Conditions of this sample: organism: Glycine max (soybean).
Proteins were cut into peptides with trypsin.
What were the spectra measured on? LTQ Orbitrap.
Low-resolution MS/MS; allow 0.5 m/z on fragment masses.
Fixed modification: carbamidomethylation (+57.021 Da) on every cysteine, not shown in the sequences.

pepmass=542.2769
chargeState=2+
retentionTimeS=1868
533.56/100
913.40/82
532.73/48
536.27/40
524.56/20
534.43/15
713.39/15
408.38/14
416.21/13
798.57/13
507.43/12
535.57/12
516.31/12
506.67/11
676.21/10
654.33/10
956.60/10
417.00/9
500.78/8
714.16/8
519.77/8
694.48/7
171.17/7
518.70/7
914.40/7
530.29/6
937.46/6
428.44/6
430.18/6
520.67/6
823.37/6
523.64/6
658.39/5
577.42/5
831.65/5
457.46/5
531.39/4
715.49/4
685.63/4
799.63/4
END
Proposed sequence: AVDGSFVFNK (prob. 99%)
Modifications: none; Chemical formula: C50H74N12O15; Monoisotopic mass: 1082.5397 Da; Explained intensity: 53%; Bonds covered: 8 of 9; Order taken from the database: G4-S5
Fragment ions:
ion	m/z
y3	408.38
y4	507.43
y5	654.33
y7	798.57
y8	913.40
y8++	457.46
y9++	506.67
b2	171.17
b5	430.18
b6	577.42
b7	676.21
b8	823.37
b9	937.46
b7-H2O	658.39
precursor-H2O++	533.56
y7 isotope	799.63
y8 isotope	914.40